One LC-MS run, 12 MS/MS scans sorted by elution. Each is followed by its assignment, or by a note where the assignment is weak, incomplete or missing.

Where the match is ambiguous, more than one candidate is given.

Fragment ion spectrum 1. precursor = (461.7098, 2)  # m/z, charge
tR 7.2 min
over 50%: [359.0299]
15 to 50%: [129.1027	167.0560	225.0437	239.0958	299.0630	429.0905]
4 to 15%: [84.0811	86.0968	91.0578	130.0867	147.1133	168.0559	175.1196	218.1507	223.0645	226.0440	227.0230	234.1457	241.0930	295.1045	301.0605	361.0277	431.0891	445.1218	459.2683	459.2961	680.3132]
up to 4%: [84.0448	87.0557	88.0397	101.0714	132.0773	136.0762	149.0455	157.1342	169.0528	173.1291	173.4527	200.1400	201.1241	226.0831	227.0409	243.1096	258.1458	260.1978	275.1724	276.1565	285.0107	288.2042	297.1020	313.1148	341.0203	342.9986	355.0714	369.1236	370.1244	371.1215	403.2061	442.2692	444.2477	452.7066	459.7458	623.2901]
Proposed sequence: NQGGYNNR, 20%; else QGGYNNNR, 5%
The evidence is split between these peptides.
Assignments (top candidate): immonium Q-NH3 at 84.0448, a(1) at 87.0557, immonium Q at 101.0714, immonium Y at 136.0762, y(1) at 175.1196, b(2)-NH3 at 226.0831, b(2) at 243.1096, y(3) at 403.2061, prec-H2O++ at 452.7066, y(5) at 623.2901, y(6) at 680.3132

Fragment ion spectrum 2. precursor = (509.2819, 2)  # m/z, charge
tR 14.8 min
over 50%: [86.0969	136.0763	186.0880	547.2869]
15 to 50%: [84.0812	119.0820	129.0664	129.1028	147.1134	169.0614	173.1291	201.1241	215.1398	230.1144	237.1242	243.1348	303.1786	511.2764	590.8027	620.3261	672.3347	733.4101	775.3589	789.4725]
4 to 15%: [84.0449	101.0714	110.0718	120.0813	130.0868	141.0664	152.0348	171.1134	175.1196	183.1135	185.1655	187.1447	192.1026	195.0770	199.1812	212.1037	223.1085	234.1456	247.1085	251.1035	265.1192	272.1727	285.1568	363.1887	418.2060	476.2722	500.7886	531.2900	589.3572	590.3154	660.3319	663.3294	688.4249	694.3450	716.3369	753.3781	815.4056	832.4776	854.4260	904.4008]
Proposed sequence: GQVIASDSIK, 75%
Assignments: immonium Q-NH3 at 84.0449, immonium K-NH3 at 84.0812, immonium L/I at 86.0969, immonium Q at 101.0714, y(1)-H2O at 129.1028, y(1)-NH3 at 130.0868, y(1) at 147.1134, b(2)-NH3 at 169.0614, b(2) at 186.0880, b(3) at 285.1568, y(6) at 620.3261, y(7) at 733.4101, y(8) at 832.4776, b(9)-NH3 at 854.4260

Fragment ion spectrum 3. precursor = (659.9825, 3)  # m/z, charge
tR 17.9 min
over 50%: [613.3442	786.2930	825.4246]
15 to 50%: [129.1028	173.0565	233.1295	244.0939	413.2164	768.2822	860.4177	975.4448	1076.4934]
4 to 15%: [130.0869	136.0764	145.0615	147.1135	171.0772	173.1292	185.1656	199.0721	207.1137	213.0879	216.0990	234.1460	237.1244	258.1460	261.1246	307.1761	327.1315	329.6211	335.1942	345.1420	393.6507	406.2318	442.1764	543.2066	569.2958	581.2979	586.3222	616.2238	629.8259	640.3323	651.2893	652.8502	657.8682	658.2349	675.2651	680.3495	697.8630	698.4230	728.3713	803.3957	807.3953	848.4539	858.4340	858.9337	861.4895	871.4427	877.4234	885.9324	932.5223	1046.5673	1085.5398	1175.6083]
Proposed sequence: QMKNDEGNNVYVPVDQK, 65%
Assignments: y(1)-H2O at 129.1028, y(1)-NH3 at 130.0869, immonium Y at 136.0764, y(1) at 147.1135, y(2)-NH3 at 258.1460, b(7)-NH3++ at 393.6507, y(5)-NH3 at 569.2958, y(5) at 586.3222, b(7)-NH3 at 786.2930, y(7) at 848.4539, y(10) at 1175.6083

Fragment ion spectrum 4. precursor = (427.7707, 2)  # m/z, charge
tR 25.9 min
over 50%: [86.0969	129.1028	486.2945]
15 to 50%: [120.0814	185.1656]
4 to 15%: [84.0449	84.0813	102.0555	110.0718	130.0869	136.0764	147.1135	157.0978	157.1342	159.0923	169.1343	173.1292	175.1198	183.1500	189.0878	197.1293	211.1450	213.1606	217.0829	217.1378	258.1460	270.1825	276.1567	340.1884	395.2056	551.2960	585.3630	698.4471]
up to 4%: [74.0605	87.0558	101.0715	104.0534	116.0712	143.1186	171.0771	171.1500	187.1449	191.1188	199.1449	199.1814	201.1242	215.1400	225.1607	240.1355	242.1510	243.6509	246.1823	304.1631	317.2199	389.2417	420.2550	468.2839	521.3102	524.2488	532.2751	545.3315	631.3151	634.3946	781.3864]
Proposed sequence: GVIVPLEK, 95%
Assignments: immonium E-H2O at 84.0449, immonium K-NH3 at 84.0813, immonium L/I at 86.0969, immonium E at 102.0555, a(2) at 129.1028, y(1)-NH3 at 130.0869, y(1) at 147.1135, b(2) at 157.0978, int VP-CO at 169.1343, int PL-CO at 183.1500, int VI-CO at 185.1656, int VP at 197.1293, int PL at 211.1450, int VI at 213.1606, y(4)++ at 243.6509, y(2)-H2O at 258.1460, b(3) at 270.1825, y(2) at 276.1567, int PLE at 340.1884, y(3) at 389.2417, y(4)-H2O at 468.2839, y(4) at 486.2945, y(5) at 585.3630, y(6) at 698.4471

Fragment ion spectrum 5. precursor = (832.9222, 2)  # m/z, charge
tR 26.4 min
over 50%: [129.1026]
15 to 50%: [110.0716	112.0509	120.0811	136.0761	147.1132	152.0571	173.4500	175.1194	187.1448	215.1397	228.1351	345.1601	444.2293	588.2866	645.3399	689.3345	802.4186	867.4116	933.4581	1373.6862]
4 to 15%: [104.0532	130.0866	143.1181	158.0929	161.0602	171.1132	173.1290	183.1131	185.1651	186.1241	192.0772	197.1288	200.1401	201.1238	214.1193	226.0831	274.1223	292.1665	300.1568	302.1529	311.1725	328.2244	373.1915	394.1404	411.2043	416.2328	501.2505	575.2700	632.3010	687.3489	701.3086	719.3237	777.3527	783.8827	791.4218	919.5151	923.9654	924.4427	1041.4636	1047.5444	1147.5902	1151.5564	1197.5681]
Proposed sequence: YKPETLMLGATNNGR, 85%
Assignments: immonium M at 104.0532, immonium Y at 136.0761, y(1)-NH3 at 158.0929, y(1) at 175.1194, b(2) at 292.1665, int MLG at 302.1529, int MLGA at 373.1915, y(13)++ at 687.3489, y(7) at 689.3345, y(8) at 802.4186, y(9) at 933.4581, y(11) at 1147.5902, y(13) at 1373.6862

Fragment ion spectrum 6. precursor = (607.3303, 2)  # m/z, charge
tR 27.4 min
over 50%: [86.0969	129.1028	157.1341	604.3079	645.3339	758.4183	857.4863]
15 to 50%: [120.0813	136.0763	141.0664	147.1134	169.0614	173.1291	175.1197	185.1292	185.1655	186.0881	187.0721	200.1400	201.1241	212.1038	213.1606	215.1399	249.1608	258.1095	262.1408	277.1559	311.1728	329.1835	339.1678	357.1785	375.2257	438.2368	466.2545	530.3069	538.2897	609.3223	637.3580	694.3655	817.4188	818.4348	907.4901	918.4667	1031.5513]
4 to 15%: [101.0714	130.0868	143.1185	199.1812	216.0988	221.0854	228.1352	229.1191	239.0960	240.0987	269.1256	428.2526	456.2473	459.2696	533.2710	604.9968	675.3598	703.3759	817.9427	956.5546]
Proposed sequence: DQIVLENLNR, 55%; else DIQVLENLNR, 5%
Two adjacent residues could be the other way round.
Assignments (top candidate): immonium L/I at 86.0969, immonium Q at 101.0714, y(1) at 175.1197, a(2) at 216.0988, a(3) at 329.1835, b(3)-H2O at 339.1678, b(3) at 357.1785, a(4) at 428.2526, b(4)-H2O at 438.2368, b(4) at 456.2473, y(5) at 645.3339, y(6) at 758.4183, y(7) at 857.4863, b(8)-H2O at 907.4901

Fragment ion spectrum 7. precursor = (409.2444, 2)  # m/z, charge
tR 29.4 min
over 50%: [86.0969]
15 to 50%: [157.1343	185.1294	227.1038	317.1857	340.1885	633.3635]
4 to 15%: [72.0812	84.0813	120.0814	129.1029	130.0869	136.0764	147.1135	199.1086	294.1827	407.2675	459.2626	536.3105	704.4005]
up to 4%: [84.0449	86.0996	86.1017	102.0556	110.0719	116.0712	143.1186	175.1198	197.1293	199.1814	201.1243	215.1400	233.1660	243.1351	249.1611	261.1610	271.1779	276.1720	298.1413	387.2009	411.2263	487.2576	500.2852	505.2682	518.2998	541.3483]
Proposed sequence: IAPELFK, 95%
Assignments: immonium E-H2O at 84.0449, immonium K-NH3 at 84.0813, immonium L/I at 86.0969, immonium E at 102.0556, immonium F at 120.0814, y(1)-H2O at 129.1029, y(1)-NH3 at 130.0869, y(1) at 147.1135, a(2) at 157.1343, b(2) at 185.1294, int PE-CO at 199.1086, int EL-CO at 215.1400, int PE at 227.1038, int LF-CO at 233.1660, int EL at 243.1351, int LF at 261.1610, y(2)-H2O at 276.1720, y(2) at 294.1827, int APE at 298.1413, y(5)++ at 317.1857, int PEL at 340.1885, y(3) at 407.2675, b(4) at 411.2263, int PELF at 487.2576, y(4)-H2O at 518.2998, y(4) at 536.3105, y(5) at 633.3635, y(6) at 704.4005

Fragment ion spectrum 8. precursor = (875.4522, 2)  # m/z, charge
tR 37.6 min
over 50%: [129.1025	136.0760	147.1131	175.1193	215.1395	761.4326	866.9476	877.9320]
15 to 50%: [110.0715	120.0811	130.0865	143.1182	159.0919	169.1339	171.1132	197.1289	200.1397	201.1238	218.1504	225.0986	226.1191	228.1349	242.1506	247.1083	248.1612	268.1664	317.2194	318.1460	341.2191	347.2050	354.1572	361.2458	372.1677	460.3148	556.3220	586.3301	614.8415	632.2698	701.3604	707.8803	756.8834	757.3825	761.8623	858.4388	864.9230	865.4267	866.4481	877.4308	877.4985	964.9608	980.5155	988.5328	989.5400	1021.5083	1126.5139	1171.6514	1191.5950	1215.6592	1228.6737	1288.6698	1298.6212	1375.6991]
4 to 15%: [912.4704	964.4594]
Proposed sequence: QYDKNLGNEVEVLTK, 90%
Assignments: y(1)-H2O at 129.1025, y(1)-NH3 at 130.0865, immonium Y at 136.0760, y(1) at 147.1131, y(2) at 248.1612, y(3) at 361.2458, y(4) at 460.3148, b(5)-NH3 at 632.2698, prec-H2O++ at 866.4481, prec-NH3++ at 866.9476, y(9) at 988.5328, y(11) at 1215.6592
Looks chimeric with: FSHSGNQLDGPITAFR/2 at m/z 873.93, with y(1) at 175.1193, b(3) at 372.1677, y(7) at 761.4326, y(9) at 989.5400, y(12) at 1288.6698, y(13) at 1375.6991

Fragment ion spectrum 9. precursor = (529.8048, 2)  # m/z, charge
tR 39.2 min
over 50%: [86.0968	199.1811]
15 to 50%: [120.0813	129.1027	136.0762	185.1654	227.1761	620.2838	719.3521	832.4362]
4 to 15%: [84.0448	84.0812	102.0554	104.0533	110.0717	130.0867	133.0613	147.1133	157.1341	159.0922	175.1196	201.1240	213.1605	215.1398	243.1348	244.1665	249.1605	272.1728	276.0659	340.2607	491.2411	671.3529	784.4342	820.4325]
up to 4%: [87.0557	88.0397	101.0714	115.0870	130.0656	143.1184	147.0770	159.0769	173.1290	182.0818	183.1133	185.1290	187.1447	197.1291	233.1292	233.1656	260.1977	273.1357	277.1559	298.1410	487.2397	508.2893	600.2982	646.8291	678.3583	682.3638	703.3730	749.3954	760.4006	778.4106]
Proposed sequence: LILVENMAR, 80%
Assignments: immonium E-H2O at 84.0448, immonium L/I at 86.0968, immonium N at 87.0557, immonium E at 102.0554, immonium M at 104.0533, y(1) at 175.1196, int LV-CO at 185.1654, a(2) at 199.1811, int LV at 213.1605, b(2) at 227.1761, b(3) at 340.2607, y(4) at 491.2411, y(5) at 620.2838, y(6) at 719.3521, y(7) at 832.4362

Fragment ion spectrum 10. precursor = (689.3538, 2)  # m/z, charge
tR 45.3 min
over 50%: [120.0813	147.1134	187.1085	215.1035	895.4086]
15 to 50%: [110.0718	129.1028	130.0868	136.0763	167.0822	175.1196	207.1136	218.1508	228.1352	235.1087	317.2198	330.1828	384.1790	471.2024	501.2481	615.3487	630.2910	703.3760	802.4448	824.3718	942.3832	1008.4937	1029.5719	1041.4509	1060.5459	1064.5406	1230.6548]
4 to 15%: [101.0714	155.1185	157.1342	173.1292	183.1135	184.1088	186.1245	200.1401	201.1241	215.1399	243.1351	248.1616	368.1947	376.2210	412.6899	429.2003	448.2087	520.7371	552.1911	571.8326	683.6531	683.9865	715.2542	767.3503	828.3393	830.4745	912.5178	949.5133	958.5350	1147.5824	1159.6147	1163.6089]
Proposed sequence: unassigned
Several fragments fit a peptide of similar m/z: FSLAQIREDVAK/2 at m/z 688.88, with y(1) at 147.1134, y(2) at 218.1508, b(2) at 235.1087, y(3) at 317.2198, y(7) at 830.4745, y(8) at 958.5350, y(9) at 1029.5719, b(9) at 1060.5459, b(10) at 1159.6147, b(11) at 1230.6548

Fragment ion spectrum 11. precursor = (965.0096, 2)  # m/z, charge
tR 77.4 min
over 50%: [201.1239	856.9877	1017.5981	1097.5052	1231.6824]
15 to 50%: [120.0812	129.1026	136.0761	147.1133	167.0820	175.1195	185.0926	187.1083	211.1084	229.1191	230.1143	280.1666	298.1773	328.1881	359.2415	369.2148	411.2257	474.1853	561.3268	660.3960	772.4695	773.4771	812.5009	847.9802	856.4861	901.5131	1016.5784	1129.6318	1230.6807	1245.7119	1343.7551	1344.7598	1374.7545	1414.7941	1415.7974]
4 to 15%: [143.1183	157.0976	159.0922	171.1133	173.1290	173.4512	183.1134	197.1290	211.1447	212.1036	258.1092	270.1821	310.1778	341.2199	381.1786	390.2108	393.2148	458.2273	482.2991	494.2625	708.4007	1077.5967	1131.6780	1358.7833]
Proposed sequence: unknown

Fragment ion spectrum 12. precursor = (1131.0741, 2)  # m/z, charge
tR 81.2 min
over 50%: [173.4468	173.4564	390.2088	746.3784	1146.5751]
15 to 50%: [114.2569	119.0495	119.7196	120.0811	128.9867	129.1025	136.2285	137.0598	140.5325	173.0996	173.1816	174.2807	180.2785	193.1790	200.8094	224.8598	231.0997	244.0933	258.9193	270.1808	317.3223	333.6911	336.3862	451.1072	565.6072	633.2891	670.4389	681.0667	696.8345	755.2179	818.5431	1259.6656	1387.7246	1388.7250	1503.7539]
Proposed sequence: ENFELLQQLADTLGAEVGASR, 90%
Assignments: immonium F at 120.0811, b(2) at 244.0933, y(4) at 390.2088, b(5) at 633.2891, b(6) at 746.3784, y(12) at 1146.5751, y(13) at 1259.6656, y(14) at 1387.7246, y(14) isotope at 1388.7250

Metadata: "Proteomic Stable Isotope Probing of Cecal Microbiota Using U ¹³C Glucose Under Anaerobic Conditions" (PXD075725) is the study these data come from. Conditions of this sample: organism: mouse cecal microbiota; treatment: 100% U-13C glucose labelling; medium: deoxygenated M9 medium with 0.3 g/L sodium thioglycolate; setting: anaerobic incubation. The enzyme used for digestion was trypsin. Spectra from Orbitrap Fusion Lumos, fragmentation method HCD.